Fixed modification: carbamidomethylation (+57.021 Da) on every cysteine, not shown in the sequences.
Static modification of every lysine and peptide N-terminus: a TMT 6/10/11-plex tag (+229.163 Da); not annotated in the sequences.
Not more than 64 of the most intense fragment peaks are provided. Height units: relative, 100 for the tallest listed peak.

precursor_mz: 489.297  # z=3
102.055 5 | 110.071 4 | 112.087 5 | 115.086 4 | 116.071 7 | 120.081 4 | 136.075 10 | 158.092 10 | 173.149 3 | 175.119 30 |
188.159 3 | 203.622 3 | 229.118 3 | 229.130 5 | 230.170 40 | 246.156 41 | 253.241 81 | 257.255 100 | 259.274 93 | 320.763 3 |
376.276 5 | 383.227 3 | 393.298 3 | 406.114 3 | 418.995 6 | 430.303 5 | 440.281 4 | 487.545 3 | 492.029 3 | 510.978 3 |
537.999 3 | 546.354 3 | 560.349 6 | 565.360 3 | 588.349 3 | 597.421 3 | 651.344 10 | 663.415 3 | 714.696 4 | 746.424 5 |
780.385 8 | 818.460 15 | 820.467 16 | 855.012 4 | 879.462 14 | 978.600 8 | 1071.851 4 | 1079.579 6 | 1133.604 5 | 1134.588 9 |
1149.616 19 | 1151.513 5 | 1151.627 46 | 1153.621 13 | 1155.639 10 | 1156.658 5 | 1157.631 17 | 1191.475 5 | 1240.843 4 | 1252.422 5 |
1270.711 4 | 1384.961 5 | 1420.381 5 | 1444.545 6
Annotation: 175.119 -> y1; 246.156 -> y2; 651.344 -> y5; 780.385 -> y6; 879.462 -> y7; 978.600 -> b4; 158.092 -> y1-NH3; 229.130 -> y2-NH3; 102.055 -> immonium E; 112.087 -> immonium R-NH3; 136.075 -> immonium Y; 230.170 -> whole tag
Rank 1: KVEYIEAR
Probability: 0.99
Mods: only the fixed ones
Chemical formula: C61[13C]8H114N14[15N]2O18
Monoisotopic mass: 1464.8706 Da
Matched intensity: 24%
Bonds covered: 6 of 7
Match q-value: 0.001
Residues the ladder does not order: I5-E6

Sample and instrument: Source species: Mytilus galloprovincialis. The sample: run type: fraction series; material: gills; mixed conditions: control, solvent control (acetone) and TDCPP 10 µg/L at 7 and 28 days; extract: high pH reversed-phase peptide fraction; fraction: fraction 4. Peptides were produced with trypsin as the protease. Source instrument: LTQ Orbitrap Elite.